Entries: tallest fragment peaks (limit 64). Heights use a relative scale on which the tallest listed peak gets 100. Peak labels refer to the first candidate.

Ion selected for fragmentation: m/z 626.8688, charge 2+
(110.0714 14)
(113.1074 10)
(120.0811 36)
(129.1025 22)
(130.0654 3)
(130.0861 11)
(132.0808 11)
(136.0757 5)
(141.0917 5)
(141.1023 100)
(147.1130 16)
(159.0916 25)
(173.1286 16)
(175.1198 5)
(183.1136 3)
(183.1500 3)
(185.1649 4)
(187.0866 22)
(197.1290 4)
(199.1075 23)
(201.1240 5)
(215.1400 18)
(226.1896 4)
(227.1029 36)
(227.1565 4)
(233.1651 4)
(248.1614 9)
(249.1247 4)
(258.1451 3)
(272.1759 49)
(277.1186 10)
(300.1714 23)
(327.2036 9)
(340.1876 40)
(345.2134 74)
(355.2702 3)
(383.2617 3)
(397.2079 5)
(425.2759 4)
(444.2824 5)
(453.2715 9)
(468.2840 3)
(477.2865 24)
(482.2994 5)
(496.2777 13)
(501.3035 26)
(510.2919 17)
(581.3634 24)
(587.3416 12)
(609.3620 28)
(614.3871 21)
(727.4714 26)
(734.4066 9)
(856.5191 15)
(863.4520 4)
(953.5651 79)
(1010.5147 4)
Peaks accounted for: 129.1025 (y1-H2O), 130.0861 (y1-NH3), 147.1130 (y1), 159.0916 (Imm-W), 197.1290 (internal-VP), 199.1075 (internal-PT), 227.1029 (internal-PE), 248.1614 (y2), 272.1759 (a2), 300.1714 (b2), 327.2036 (y3-H2O), 340.1876 (internal-PEL), 345.2134 (y3), 444.2824 (y4), 453.2715 (internal-PELI), 468.2840 (y9-H2O++), 477.2865 (y9++), 501.3035 (y5), 510.2919 (internal-PELIG), 609.3620 (internal-PELIGV), 614.3871 (y6), 727.4714 (y7), 856.5191 (y8), 953.5651 (y9)
Proposed sequence: IWPELIGVPTK (very high, 99%)
PTMs: none; Monoisotopic mass: 1251.7227 Da; Precursor error: +0.3 ppm; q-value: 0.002; From protein: Uncharacterized protein (A0A3Q7I748); Taxon: Solanum lycopersicum; Cleavage: one end was not made by the enzyme

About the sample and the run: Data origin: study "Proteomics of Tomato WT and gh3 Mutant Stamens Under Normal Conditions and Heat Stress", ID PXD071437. The sample originates from Solanum lycopersicum. Experimental condition: strain: Micro-Tom; material: stamens from 10 mm floral buds. Proteolysis was carried out with trypsin. Analysis was carried out on Q Exactive.